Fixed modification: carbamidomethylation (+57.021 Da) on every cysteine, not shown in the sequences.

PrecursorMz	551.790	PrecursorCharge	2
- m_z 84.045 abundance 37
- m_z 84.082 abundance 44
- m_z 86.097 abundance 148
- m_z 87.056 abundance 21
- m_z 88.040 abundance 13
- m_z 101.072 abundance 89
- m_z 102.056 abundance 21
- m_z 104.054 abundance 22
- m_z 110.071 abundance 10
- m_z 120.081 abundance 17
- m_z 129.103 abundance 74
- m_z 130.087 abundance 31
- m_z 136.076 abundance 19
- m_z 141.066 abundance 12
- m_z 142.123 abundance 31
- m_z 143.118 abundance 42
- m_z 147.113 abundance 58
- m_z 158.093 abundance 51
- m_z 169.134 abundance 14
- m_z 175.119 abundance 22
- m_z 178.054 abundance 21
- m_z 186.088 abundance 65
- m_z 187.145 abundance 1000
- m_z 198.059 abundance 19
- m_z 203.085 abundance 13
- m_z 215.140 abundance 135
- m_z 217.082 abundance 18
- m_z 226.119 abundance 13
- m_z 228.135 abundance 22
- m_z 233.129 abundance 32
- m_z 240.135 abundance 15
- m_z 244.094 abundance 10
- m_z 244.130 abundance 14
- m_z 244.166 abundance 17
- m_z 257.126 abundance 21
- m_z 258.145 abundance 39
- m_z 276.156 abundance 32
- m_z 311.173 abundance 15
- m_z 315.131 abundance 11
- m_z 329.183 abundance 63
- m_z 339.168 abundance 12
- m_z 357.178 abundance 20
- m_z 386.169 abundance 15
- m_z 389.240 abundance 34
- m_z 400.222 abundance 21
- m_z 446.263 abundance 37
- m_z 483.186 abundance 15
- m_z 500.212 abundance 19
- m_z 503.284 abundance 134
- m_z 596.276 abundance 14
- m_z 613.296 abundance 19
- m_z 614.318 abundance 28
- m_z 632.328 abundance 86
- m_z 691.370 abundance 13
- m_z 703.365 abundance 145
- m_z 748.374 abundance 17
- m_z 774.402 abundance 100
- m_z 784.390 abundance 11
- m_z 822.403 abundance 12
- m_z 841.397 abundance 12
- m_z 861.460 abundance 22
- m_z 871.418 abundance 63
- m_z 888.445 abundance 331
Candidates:
1) TINAAEGGLEK (prob. 99%)
Mods: none; Theoretical neutral mass: 1101.5666 Da; Share of listed intensity explained: 82%; Backbone bonds with an ion: 9 of 10; Source protein: 1,4-alpha-glucan-branching enzyme (FUG_LOCUS72796, A0A2H3GDS6); Residues: 58-68; Measured neutral mass: 1101.565 Da
Explained peaks:
E-18 immonium 84.045
K-17 immonium 84.082
L/I immonium 86.097
N immonium 87.056
E immonium 102.056
y1-18 129.103
y1-17 130.087
y1 147.113
int(NA-28) 158.093
int(NA) 186.088
a2 187.145
b2 215.140
int(IN) 228.135
int(EGG) 244.094
int(NAA) 257.126
y2-18 258.145
y2 276.156
b3-18 311.173
int(AEGG) 315.131
b3 329.183
int(EGGL) 357.178
int(NAAE) 386.169
y3 389.240
b4 400.222
y4 446.263
y5 503.284
y6-18 614.318
y6 632.328
y7 703.365
y8 774.402
y9-17 871.418
y9 888.445

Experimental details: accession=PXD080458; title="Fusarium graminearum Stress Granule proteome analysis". Sample: Fusarium graminearum. Sample conditions: extract: stress granule-enriched fraction. Protein digestion was performed with trypsin. Instrument | Q Exactive.